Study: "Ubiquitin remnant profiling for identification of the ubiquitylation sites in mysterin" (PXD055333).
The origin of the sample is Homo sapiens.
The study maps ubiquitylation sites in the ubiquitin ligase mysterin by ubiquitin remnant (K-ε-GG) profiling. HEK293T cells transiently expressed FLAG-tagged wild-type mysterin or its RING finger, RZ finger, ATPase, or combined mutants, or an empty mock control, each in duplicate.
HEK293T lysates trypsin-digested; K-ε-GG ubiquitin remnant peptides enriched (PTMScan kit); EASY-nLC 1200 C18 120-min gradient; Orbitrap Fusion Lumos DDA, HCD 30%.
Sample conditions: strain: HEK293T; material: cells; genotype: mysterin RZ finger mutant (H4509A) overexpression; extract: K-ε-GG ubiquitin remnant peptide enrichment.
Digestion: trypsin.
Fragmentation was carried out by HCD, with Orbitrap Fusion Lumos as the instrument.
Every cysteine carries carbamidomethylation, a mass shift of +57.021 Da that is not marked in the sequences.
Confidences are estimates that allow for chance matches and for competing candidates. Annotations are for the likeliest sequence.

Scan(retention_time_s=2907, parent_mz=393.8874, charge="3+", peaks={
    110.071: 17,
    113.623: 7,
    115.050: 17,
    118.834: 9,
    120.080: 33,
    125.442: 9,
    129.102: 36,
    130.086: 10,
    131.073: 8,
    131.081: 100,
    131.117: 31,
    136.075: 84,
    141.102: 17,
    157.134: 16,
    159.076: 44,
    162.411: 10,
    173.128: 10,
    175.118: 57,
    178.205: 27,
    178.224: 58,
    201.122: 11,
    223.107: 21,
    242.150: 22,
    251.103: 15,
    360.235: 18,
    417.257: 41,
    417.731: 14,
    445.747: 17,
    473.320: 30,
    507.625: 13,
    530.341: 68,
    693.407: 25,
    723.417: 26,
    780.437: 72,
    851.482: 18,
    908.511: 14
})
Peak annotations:
a2 131.081
immonium Y 136.075
b2 159.076
y1 175.118
int. SY-CO 223.107
int. LQ 242.150
int. SY 251.103
y2 417.257
y6-H2O++ 445.747
y3 530.341
y4 693.407
y5 780.437
y6 908.511
Proposed peptide: SALQSYLK(+114.04)R
Match confidence: high
Runners-up: none found
Calculated monoisotopic mass: 1178.6408 Da; Error: -0.3 ppm; Matched intensity: 57%; From protein: Transcription termination factor 2 (TTF2, Q9UNY4); Residues: 864-872; Taxon: Homo sapiens; Neutral mass: 1178.640 Da